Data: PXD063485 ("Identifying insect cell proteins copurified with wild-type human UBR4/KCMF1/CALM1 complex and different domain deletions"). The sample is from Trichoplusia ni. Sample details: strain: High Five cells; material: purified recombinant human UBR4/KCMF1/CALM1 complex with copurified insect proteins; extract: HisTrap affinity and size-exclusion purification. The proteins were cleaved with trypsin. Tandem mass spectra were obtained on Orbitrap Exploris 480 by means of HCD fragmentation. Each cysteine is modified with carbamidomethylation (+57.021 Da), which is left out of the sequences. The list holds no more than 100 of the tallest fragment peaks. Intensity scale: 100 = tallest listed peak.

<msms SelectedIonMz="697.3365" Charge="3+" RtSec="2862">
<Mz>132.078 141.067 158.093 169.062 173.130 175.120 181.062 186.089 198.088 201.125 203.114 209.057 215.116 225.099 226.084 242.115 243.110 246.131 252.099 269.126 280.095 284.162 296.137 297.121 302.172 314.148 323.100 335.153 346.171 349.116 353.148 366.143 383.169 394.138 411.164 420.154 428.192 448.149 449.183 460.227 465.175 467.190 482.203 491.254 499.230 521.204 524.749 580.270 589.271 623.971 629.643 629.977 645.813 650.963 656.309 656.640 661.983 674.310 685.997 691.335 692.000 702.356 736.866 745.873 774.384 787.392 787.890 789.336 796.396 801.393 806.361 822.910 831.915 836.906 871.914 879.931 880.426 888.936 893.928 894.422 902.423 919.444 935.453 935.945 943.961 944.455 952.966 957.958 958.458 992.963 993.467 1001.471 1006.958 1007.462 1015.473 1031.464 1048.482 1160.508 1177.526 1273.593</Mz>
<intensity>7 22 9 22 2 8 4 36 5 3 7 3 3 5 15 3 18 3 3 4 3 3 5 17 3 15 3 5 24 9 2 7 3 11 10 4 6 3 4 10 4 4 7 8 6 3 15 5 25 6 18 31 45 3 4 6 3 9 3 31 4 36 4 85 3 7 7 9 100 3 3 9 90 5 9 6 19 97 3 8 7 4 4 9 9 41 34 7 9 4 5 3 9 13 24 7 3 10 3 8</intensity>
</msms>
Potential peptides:
1. ANQNATSLLEELDAERCR (99%)
Calculated mass: 2088.9858 Da; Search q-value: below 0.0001; Organism: Trichoplusia ni; Measured neutral mass: 2088.988 Da
Assignments: 158.093 -> a2; 169.062 -> b2-NH3; 173.130 -> SL-CO internal; 175.120 -> y1; 186.089 -> b2; 201.125 -> SL internal; 215.116 -> NQ-CO internal; 243.110 -> NQ internal; 246.131 -> y3++; 284.162 -> TSL-H2O internal; 296.137 -> b3-H2O; 297.121 -> b3-NH3; 302.172 -> TSL internal; 314.148 -> b3; 335.153 -> y2; 346.171 -> y5++; 411.164 -> b4-NH3; 428.192 -> b4; 460.227 -> y7++; 482.203 -> b5-NH3; 491.254 -> y3; 499.230 -> b5; 524.749 -> y8++; 580.270 -> y9-H2O++; 589.271 -> y9++; 645.813 -> y10++; 674.310 -> y5-NH3; 691.335 -> y5; 702.356 -> y11++; 736.866 -> y12-H2O++; 745.873 -> y12++; 787.392 -> y13-H2O++; 787.890 -> y13-NH3++; 789.336 -> y6-NH3; 796.396 -> y13++; 806.361 -> y6; 822.910 -> y14-H2O++; 831.915 -> y14++; 879.931 -> y15-H2O++; 880.426 -> y15-NH3++; 888.936 -> y15++; 902.423 -> y7-NH3; 919.444 -> y7; 943.961 -> y16-H2O++; 944.455 -> y16-NH3++; 952.966 -> y16++; 958.458 -> b17++; 1001.471 -> y17-NH3++; 1031.464 -> y8-NH3; 1048.482 -> y8; 1160.508 -> y9-NH3; 1177.526 -> y9; 1273.593 -> y10-NH3